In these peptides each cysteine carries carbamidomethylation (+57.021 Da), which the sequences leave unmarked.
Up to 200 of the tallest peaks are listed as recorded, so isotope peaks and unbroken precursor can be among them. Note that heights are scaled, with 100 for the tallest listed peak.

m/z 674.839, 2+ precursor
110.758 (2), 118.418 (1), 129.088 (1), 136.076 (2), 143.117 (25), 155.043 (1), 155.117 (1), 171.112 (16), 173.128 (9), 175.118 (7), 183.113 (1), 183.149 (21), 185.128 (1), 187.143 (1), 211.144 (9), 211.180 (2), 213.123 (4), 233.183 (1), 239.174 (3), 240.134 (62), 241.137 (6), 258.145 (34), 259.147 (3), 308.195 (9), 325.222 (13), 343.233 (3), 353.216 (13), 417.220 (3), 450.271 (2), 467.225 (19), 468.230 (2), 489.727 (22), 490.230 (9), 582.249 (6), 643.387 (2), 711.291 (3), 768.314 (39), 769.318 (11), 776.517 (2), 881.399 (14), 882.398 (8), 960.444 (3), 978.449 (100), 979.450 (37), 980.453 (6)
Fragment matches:
| m/z | ion |
|---|---|
| 175.118 | y1 |
| 467.225 | y3 |
| 582.249 | y4 |
| 711.291 | y5 |
| 768.314 | y6 |
| 881.399 | y7 |
| 978.449 | y8 |
| 489.727 | y8²⁺ |
| 171.112 | b2 |
| 258.145 | b3 |
| 960.444 | y8-H2O |
| 240.134 | b3-H2O |
| 353.216 | b4-H2O |
| 450.271 | b5-H2O |
| 143.117 | a2 |
| 183.149 | LP-CO internal |
| 211.144 | LP internal |
| 136.076 | immonium Y |
| 241.137 | b3-H2O+i |
| 259.147 | b3+i |
| 468.230 | y3+i |
| 490.230 | y8²⁺+i |
| 769.318 | y6+i |
| 882.398 | y7+i |
| 979.450 | y8+i |
| 980.453 | y8+2i |
Peptide matches:
  GLSLPLGEDYER - 0.99
Mods: none; Molecular formula: C59H93N15O21; Backbone bonds with an ion: 9 of 11; Protein match: Centrosome and spindle pole-associated protein 1 (CSPP1, Q1MSJ5); Position in protein: 107-118

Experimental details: Species sampled: Homo sapiens. Fragmentation was done with HCD.